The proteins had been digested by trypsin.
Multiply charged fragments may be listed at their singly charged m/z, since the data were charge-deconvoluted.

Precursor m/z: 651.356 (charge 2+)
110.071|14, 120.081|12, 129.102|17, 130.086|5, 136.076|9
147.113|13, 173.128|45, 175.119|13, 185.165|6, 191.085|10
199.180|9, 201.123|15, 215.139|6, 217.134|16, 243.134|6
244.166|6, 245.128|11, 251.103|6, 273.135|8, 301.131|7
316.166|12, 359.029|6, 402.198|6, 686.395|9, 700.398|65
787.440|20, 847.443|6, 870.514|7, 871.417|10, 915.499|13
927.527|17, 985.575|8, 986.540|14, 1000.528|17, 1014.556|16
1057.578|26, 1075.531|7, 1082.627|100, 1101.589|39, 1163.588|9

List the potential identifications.
SISSGGLPTVEVR (99%)

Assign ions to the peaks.
ion	m/z
y6	700.40
a2	173.13
y11	1101.59
y9	927.53
y10	1014.56
b2	201.12
y1	175.12